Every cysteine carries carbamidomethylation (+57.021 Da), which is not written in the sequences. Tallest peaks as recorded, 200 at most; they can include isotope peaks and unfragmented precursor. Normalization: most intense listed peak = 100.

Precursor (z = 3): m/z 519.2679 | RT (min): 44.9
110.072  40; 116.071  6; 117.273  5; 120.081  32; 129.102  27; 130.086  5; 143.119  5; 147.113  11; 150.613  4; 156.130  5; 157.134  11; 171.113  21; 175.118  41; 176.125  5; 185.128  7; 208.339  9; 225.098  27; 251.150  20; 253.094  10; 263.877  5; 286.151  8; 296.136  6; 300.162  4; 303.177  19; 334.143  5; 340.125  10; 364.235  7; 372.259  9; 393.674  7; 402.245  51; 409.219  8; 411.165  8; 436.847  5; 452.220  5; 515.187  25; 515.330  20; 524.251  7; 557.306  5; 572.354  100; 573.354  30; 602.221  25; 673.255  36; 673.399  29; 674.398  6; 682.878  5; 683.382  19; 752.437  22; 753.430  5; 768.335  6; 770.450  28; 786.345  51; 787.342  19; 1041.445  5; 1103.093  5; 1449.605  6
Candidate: IASHDFDPTGLVQR
Probability: 99%
Lower-ranked matches: nothing close
Calculated monoisotopic mass: 1554.7791 Da
Precursor mass error: +1.8 ppm
Explained intensity: 73%
Bond coverage: 10 of 13
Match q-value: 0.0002
Protein: Isoform 2 of Rho guanine nucleotide exchange factor 12 (ARHGEF12, Q9NZN5-2)
Location: 39-52
Species: Homo sapiens
Precursor neutral mass: 1554.782 Da
Annotated peaks: y5 at 572.354, y3 at 402.245, b7 at 786.345, y1 at 175.118, imm. H at 110.072, imm. F at 120.081, y5 iso1 at 573.354, y6 at 673.399, y7 at 770.450, int SH at 225.098, int HDFD at 515.187, y7-H2O at 752.437, int GL at 171.113, y4 at 515.330, y2 at 303.177, b7 iso1 at 787.342, a2 at 157.134, int SHD at 340.125, int HD at 253.094, y2-NH3 at 286.151, int ASHD at 411.165, b4 at 409.219, b2 at 185.128, b5 at 524.251, b7 2+ at 393.674, b7-H2O at 768.335, y6 iso1 at 674.398, int ASH at 296.136, y7-NH3 at 753.430, int GL-CO at 143.119

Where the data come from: Sample from Homo sapiens. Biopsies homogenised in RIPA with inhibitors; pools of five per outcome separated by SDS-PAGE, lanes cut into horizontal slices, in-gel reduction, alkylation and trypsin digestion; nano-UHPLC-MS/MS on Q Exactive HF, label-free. The sample: run type: fraction series; material: kidney cortex biopsy, pooled; fraction: gel slice 05. Protease: trypsin. Measured on Q Exactive HF.